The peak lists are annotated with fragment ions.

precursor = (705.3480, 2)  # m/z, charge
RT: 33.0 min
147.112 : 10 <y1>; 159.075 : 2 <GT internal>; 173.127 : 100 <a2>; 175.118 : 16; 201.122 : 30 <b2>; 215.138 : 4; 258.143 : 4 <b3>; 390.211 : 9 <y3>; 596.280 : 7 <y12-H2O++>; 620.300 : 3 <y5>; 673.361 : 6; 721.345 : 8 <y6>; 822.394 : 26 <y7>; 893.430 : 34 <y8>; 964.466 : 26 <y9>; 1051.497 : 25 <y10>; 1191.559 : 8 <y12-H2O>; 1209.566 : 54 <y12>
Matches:
#1 SIGTSAATTTEGWK | confident
PTMs: none
Formula: C60H96N16O23
Monoisotopic mass: 1408.6834 Da
Precursor error: -1.4 ppm
Share of listed intensity explained: 93%
Bonds covered: 10 of 13
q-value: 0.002
Measured neutral mass: 1408.681 Da

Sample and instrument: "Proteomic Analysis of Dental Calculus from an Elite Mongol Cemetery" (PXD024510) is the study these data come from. Conditions of this sample: organism: Homo sapiens; material: dental calculus (archaeological); extract: SP3 protein extraction, trypsin digest. The proteins were cleaved with trypsin. Note that the instrument was Q Exactive.